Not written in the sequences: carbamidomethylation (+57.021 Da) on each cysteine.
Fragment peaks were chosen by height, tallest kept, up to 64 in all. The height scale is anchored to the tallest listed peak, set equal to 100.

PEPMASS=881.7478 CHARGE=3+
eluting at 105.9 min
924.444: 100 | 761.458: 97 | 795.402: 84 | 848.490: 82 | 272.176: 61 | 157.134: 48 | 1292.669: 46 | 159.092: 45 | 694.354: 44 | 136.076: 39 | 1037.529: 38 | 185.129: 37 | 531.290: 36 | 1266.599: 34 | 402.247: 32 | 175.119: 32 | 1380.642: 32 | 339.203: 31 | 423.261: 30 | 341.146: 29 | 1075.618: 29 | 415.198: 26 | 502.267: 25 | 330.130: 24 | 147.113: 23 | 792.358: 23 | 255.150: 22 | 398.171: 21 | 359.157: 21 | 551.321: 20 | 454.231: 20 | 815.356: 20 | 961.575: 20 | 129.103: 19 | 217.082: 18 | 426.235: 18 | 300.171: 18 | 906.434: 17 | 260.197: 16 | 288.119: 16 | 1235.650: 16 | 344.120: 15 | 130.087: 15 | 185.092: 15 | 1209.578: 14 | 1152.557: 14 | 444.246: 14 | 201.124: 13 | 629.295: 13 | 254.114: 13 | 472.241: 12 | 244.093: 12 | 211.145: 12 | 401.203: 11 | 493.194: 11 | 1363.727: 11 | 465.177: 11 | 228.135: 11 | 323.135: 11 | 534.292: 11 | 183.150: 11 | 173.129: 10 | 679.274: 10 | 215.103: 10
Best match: WIDVDYPSSSINGGDIETYENIR
Chance of being right: 0.99
Modified residues: none | Calculated mass: 2642.2136 Da | Share of listed intensity explained: 51% | Cleavages seen: 15 of 22 | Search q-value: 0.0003 | Organism: Mus musculus | Measured neutral mass: 2642.222 Da | Residues whose order the peaks leave open: W1-I2, V4-D5, P7-I11, N21-I22
Assignments: 924.444 (y(7)+), 795.402 (y(6)+), 272.176 (a(2)+), 159.092 (immonium W), 694.354 (y(5)+), 136.076 (immonium Y), 1037.529 (y(8)+), 531.290 (y(4)+), 1266.599 (y(11)+), 402.247 (y(3)+), 175.119 (y(1)+), 1380.642 (y(12)+), 415.198 (b(3)+), 330.130 (int. DVD), 792.358 (b(6)+), 359.157 (int. PSSS), 300.171 (b(2)+), 906.434 (y(7)-H2O+), 344.120 (int. NGGD), 185.092 (int. PS), 1209.578 (y(10)+), 1152.557 (y(9)+), 201.124 (int. SI), 629.295 (b(5)+), 472.241 (int. PSSSI), 244.093 (int. EN), 493.194 (int. DVDY), 228.135 (int. IN), 173.129 (int. SI-CO), 215.103 (int. DV)

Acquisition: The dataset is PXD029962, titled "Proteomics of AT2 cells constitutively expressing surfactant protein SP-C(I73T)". Taxonomy: Mus musculus. The protease used was trypsin. Which instrument and fragmentation? Q Exactive HF and HCD.